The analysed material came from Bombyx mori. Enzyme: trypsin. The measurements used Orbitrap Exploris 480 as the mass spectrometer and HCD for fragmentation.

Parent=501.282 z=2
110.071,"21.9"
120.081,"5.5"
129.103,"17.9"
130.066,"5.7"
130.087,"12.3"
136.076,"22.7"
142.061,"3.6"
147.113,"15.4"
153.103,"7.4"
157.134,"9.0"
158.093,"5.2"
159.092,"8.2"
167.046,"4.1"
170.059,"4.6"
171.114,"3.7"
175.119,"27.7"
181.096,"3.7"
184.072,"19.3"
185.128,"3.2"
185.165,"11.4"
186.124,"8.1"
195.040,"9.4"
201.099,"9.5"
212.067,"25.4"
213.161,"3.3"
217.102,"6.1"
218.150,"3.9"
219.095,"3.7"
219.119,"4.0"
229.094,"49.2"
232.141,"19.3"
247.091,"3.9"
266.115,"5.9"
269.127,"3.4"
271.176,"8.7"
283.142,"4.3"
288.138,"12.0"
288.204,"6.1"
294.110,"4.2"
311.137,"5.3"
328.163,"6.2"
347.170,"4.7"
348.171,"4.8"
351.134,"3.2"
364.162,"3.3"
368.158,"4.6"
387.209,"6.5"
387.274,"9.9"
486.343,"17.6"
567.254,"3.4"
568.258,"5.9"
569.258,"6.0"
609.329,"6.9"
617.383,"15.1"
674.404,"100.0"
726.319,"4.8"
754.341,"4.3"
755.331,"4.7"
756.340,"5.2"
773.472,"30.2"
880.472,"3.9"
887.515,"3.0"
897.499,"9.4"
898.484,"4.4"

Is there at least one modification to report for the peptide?
None to report.

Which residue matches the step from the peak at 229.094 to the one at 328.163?
The spacing of 99.069 matches valine (V), whose residue mass is 99.068.

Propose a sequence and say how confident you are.
#1 NNVGMVVIR	99%

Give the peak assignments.
y1 (175.12), y2 (288.20), y3 (387.27), y4 (486.34), y5 (617.38), y6 (674.40), y7 (773.47), y8 (887.52), b2 (229.09), b3 (328.16), y1-NH3 (158.09), y2-NH3 (271.18), b2-NH3 (212.07), b3-NH3 (311.14), b4-NH3 (368.16), a2 (201.10), int. VI-CO (185.17), int. VI (213.16), int. VGM (288.14), int. VGMV (387.21)

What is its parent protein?
Small nuclear ribonucleoprotein G (Q1HQ15), residues 55 to 63; number of other genes with the same peptide: 1.

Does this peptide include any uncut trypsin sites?
None were missed.

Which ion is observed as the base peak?
m/z 674.404 is assigned as y6, that is, the last 6 residues (GMVVIR), charge 1+.

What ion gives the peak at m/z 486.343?
Peak m/z 486.343 -> y4: the last 4 residues (VVIR), charge 1+.